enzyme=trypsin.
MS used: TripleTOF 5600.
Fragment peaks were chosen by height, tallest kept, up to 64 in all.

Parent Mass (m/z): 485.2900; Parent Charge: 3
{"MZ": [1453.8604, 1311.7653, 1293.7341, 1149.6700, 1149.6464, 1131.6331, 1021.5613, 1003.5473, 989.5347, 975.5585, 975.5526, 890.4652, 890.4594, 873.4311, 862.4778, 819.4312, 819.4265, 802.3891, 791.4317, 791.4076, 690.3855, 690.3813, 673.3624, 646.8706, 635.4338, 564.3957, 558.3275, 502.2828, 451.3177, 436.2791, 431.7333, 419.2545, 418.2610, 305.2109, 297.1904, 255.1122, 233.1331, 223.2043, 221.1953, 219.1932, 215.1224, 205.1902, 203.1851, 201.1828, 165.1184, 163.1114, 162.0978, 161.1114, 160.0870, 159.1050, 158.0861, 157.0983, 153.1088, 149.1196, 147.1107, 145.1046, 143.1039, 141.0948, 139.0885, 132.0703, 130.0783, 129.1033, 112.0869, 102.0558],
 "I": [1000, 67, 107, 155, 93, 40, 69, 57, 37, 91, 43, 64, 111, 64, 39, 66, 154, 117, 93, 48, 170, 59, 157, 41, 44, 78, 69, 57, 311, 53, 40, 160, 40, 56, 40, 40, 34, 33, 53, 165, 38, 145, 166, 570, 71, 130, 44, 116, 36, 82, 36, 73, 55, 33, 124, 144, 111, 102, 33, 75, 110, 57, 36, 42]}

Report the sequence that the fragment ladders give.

In neutral form, the 3+ precursor at m/z 485.2900 has a mass of 1452.848 Da.

With water plus a proton (19.018) as the starting point, the y ladder from the C-terminus reads:
y1 451.3177: +432.2999 = K(+304.21)
y2 564.3957: +113.0780 = L/I
y3 635.4338: +71.0381 = A
From the last y ion to the whole peptide (MH+): 818.42 = an unassigned stretch

b series, N-terminal end first, starting from the mass of a proton (1.007):
b1 419.2545: +418.2472 = N with the terminal +304.21
b3 690.3855: +271.1310 = maybe D + R; order not shown
b4 819.4265: +129.0410 = E
b5 890.4652: +71.0387 = A
b6 1003.5473: +113.0821 = L/I
Mass difference, last b ion to MH+ minus H2O: 432.30 = K(+304.21)

Putting the steps together: (itraq8)-N(271.1310 Da)EALK(itraq8). This is not a full sequence. L stands for leucine or isoleucine, which have the same mass.

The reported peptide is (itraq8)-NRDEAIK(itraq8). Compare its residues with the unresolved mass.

271.1310 = RD (calculated 271.128)
Calculated mass 1452.851 Da; observed 1452.848 Da.

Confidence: almost certain, 99%
Peak labels: 102.0558: E immonium, 112.0869: R-NH3 immonium, 305.2109: whole tag, 419.2545: b1, 451.3177: y1, 502.2828: b6++, 558.3275: b2-NH3, 564.3957: y2, 635.4338: y3, 673.3624: b3-NH3, 690.3855: b3, 791.4317: a4, 802.3891: b4-NH3, 819.4265: b4, 862.4778: y5-NH3, 873.4311: b5-NH3, 890.4652: b5, 975.5526: a6, 1003.5473: b6, 1453.8604: parent